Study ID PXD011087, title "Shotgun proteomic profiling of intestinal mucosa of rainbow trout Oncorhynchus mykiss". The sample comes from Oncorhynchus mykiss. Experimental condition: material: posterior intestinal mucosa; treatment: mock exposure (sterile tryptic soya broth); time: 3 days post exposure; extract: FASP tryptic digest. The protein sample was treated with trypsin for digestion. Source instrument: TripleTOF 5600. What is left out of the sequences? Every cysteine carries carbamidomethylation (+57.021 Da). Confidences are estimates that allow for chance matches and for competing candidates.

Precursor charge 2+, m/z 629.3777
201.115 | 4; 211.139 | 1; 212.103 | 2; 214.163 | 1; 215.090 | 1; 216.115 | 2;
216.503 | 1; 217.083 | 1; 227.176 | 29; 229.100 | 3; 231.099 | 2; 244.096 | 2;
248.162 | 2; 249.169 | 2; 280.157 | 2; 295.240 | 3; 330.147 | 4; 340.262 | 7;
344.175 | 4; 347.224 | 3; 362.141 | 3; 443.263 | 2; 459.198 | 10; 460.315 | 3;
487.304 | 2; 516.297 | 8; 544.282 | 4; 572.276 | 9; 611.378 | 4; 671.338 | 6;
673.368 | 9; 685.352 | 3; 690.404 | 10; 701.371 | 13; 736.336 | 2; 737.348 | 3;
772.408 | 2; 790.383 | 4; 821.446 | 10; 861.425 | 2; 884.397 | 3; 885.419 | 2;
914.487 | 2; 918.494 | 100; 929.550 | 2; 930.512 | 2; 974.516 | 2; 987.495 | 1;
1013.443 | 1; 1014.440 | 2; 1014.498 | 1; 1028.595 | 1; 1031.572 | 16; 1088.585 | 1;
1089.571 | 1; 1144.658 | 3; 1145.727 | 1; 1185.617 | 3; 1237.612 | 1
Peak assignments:
248.162,y2
347.224,y3
460.315,y4
690.404,y6
821.446,y7
918.494,y8
1031.572,y9
516.297,y9 2+
1144.658,y10
227.176,b2
340.262,b3
673.368,y6-NH3
229.100,internal PM
231.099,internal TE
330.147,internal PMT
362.141,internal MTE
572.276,internal PMTEI
Match: LLLPMTEIVTK (99%)
Precursor error: -0.4 ppm
Precursor neutral mass: 1256.741 Da
Order not fixed by the main ion series: T6-E7, T10-K11